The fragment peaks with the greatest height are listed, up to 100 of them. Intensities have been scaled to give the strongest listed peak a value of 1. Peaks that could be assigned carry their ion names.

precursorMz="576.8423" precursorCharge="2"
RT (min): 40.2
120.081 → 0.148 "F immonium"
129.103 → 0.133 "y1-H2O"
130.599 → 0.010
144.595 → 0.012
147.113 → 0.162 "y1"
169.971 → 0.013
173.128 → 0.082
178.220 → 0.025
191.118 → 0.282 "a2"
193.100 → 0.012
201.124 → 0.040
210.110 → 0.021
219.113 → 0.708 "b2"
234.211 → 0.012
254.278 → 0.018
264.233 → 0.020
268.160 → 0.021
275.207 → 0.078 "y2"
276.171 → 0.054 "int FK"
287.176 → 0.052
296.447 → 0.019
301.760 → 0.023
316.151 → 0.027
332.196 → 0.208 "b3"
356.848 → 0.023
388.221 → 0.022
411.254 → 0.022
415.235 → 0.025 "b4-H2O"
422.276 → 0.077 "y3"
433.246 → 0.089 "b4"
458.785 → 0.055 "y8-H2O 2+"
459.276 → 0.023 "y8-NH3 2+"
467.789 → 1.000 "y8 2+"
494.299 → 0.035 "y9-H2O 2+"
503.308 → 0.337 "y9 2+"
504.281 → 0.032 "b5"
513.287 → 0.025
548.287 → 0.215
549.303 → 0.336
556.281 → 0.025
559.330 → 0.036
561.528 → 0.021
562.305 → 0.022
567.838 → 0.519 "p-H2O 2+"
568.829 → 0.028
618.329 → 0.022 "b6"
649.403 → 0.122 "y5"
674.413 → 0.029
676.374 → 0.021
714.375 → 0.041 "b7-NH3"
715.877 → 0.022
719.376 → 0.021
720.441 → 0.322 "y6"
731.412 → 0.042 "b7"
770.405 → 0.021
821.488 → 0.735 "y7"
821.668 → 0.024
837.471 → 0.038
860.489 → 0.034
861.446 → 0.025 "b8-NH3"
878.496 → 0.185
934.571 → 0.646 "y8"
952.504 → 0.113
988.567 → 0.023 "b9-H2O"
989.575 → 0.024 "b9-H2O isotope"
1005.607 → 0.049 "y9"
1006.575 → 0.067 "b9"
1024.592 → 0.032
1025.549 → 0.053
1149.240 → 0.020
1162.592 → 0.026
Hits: {"FALTANIFKK": 0.99}
Chemical formula: C56H89N13O13
Theoretical neutral mass: 1151.6703 Da
Precursor error: -0.2 ppm
Share of listed intensity explained: 77%
Residues whose order the peaks leave open: none

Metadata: Recorded for this sample: run type: standard. Fragmentation technique: HCD. Material: synthetic peptides.